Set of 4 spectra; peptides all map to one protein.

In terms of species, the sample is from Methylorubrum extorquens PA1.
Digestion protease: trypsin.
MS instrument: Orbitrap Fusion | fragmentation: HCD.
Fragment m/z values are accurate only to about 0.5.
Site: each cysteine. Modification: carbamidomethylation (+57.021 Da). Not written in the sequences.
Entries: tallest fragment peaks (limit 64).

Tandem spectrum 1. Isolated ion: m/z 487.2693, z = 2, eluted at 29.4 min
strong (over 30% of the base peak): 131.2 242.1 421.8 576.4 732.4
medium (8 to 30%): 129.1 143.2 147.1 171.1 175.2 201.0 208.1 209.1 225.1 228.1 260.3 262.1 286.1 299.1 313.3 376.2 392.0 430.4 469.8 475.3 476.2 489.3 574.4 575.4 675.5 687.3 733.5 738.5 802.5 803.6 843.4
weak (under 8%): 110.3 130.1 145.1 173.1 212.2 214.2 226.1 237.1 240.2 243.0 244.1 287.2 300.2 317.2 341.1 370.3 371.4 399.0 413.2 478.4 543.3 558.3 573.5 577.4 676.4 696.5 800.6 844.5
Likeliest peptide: LQGVSINDK
Estimated confidence: near certain, 99%
Peak annotations: y1-H2O = 129.1 | y1 = 147.1 | a2 = 214.2 | b2-NH3 = 225.1 | b2 = 242.1 | y2-H2O = 244.1 | y2 = 262.1 | b3 = 299.1 | a4 = 370.3 | y3 = 376.2 | y8-H2O(2+) = 421.8 | parent-H2O(2+) = 478.4 | y4 = 489.3 | y5-H2O = 558.3 | y5 = 576.4 | y5 iso1 = 577.4 | y6 = 675.5 | y6 iso1 = 676.4 | y7 = 732.4 | y7 iso1 = 733.5 | y8-NH3 = 843.4 | y8-NH3 iso1 = 844.5

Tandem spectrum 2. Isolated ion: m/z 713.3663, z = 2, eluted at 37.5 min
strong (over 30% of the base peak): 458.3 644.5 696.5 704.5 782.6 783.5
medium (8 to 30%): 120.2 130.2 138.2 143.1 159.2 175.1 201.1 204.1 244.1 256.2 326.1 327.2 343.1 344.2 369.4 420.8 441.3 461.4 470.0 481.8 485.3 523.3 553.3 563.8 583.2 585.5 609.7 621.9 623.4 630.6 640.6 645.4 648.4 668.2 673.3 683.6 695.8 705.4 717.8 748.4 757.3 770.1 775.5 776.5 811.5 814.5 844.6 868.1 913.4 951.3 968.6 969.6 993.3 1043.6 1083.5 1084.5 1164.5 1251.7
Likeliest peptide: WRGLGPDGEPVSR
Estimated confidence: near certain, 99%
Peak annotations: y1 = 175.1 | y2-H2O = 244.1 | b2-NH3 = 326.1 | b2 = 343.1 | y4-NH3 = 441.3 | y4 = 458.3 | a4 = 485.3 | b5-NH3 = 553.3 | y6 = 644.5 | y6 iso1 = 645.4 | parent-H2O(2+) = 704.5 | b7 = 782.6 | b7 iso1 = 783.5 | y9 = 913.4 | b9 = 968.6 | y11 = 1083.5 | y11 iso1 = 1084.5 | b11 = 1164.5 | b12 = 1251.7

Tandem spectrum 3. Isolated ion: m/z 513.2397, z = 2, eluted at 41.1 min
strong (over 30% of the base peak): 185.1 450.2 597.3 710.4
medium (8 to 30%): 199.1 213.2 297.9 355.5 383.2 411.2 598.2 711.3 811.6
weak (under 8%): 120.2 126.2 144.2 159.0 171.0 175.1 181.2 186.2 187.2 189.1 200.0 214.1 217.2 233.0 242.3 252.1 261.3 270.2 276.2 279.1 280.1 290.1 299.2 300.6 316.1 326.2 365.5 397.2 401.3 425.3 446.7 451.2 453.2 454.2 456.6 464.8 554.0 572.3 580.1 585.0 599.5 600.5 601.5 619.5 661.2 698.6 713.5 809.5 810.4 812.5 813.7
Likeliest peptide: ESVIFCDR
Estimated confidence: near certain, 99%
Peak annotations: imm(F) = 120.2 | y1 = 175.1 | a2 = 189.1 | b2-H2O = 199.1 | b2 = 217.2 | y5(2+) = 355.5 | a4 = 401.3 | b4-H2O = 411.2 | y3 = 450.2 | y3 iso1 = 451.2 | y4 = 597.3 | y4 iso1 = 598.2 | y5 = 710.4 | y5 iso1 = 711.3 | y6 = 809.5 | y6 iso1 = 810.4

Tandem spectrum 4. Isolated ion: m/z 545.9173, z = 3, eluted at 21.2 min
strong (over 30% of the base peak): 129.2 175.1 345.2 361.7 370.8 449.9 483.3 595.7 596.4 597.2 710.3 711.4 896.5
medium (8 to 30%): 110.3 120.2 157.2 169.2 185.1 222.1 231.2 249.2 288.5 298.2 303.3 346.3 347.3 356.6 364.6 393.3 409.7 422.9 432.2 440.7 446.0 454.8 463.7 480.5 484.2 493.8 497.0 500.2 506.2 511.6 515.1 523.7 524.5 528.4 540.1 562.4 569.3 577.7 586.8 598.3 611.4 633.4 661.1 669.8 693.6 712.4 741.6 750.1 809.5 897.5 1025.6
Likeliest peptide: HCGQKESVIFCDR
Estimated confidence: near certain, 99%
Peak annotations: imm(F) = 120.2 | y1-H2O = 157.2 | y1 = 175.1 | b2 = 298.2 | b6-H2O(2+) = 361.7 | b6(2+) = 370.8 | y3-H2O = 432.2 | b11(3+) or y3 = 449.9 | b8(2+) = 463.7 | b4 = 483.3 | parent-H2O(3+) = 540.1 | y9(2+) = 577.7 | y4 = 597.2 | y4 iso1 = 598.3 | b5 = 611.4 | y11(2+) = 669.8 | y5 = 710.3 | y5 iso1 = 711.4 | y12(2+) = 750.1 | y6 = 809.5 | y7 = 896.5 | y7 iso1 = 897.5 | y8 = 1025.6

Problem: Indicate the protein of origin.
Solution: DNA-directed RNA polymerase subunit beta' (rpoC, A9W8N9).

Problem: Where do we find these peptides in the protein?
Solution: WRGLGPDGEPVSR (564-576), HCGQKESVIFCDR (621-633), ESVIFCDR (626-633), LQGVSINDK (1245-1253).

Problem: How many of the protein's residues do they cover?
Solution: Together they cover 35 out of 1405 residues (2%).